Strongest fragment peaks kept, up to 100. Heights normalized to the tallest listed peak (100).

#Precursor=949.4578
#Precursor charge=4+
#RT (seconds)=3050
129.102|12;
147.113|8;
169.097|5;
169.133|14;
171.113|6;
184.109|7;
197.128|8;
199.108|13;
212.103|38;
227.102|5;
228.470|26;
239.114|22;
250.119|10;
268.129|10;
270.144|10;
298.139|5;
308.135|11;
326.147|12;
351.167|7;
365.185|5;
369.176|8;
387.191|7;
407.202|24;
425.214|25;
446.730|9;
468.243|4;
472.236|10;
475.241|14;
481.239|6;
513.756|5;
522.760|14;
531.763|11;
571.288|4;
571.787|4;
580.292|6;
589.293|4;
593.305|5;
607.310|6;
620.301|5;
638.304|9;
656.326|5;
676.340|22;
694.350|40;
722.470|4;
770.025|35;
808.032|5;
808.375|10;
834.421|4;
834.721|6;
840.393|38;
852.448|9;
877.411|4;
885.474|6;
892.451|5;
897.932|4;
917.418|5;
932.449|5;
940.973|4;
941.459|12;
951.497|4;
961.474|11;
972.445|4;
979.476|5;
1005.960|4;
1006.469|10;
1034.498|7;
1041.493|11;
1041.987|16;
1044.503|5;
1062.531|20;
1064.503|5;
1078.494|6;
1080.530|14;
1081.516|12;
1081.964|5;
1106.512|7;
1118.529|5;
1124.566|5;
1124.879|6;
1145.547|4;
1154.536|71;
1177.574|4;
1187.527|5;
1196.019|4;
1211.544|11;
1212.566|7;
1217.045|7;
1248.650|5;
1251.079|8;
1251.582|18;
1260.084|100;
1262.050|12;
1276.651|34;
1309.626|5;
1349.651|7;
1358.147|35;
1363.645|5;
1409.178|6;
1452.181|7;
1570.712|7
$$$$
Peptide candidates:
1) THSVPATPTSTPVPNPEAESSSKEGELDARDLEMSK: 99%
Chemical formula: C158H256N44O62S; Calculated mass: 3793.7952 Da; Mass error: +1.8 ppm; Cleavages seen: 24 of 35; Source protein: Sororin (CDCA5, Q96FF9); Protein positions: 105-140; Order not fixed by the main ion series: T1-H2, P5-A6, P8-T9, P16-E17, S22-E24, G25-E26, A29-D31, L32-E33, M34-S35
Matched peaks: 129.102 (y(1)-H2O), 147.113 (y(1)), 169.097 (internal PA), 169.133 (internal VP-CO), 171.113 (internal TP-CO), 184.109 (internal PN-CO), 197.128 (internal VP), 199.108 (internal TP), 212.103 (internal PN), 227.102 (internal PE), 239.114 (b(2)), 270.144 (internal PAT), 298.139 (internal PEA), 308.135 (b(3)-H2O), 326.147 (b(3)), 365.185 (y(3)), 407.202 (b(4)-H2O), 425.214 (b(4)), 446.730 (b(9)^2), 468.243 (internal PATPT), 475.241 (y(8)^2), 481.239 (b(10)-H2O^2), 531.763 (b(11)-H2O^2), 580.292 (b(12)-H2O^2), 589.293 (b(12)^2), 593.305 (b(6)), 607.310 (y(5)), 676.340 (b(7)-H2O), 694.350 (b(7)), 770.025 (y(21)^3), 808.032 (y(22)^3), 840.393 (y(23)^3), 892.451 (b(9)), 897.932 (y(16)^2), 932.449 (y(8)-NH3), 941.459 (y(17)^2), 961.474 (b(10)-H2O), 979.476 (b(10)), 1005.960 (y(18)^2), 1006.469 (y(18)^2 iso1), 1034.498 (y(29)^3), 1041.493 (y(19)^2), 1041.987 (y(19)^2 iso1), 1044.503 (b(21)^2), 1062.531 (b(11)-H2O), 1064.503 (y(9)), 1080.530 (b(11)), 1154.536 (y(21)^2), 1177.574 (b(12)), 1211.544 (y(22)^2), 1248.650 (a(13)), 1251.079 (y(23)-H2O^2), 1251.582 (y(23)-NH3^2), 1260.084 (y(23)^2), 1276.651 (b(13)), 1309.626 (b(26)^2), 1358.147 (y(25)^2), 1363.645 (y(12)), 1452.181 (y(27)^2)

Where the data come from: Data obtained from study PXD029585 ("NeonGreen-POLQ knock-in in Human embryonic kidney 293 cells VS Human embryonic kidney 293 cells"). Organism(s): Homo sapiens. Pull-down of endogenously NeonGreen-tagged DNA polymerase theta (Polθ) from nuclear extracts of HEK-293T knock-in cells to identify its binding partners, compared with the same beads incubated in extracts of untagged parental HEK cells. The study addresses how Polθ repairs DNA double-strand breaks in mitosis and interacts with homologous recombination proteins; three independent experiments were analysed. Sample conditions: strain: HEK-293T; material: nuclear extract; extract: mNeonGreen-Trap immunoprecipitation. The proteins had been digested by trypsin. For these measurements the instrument was Orbitrap Exploris 480 and fragmentation was done by HCD.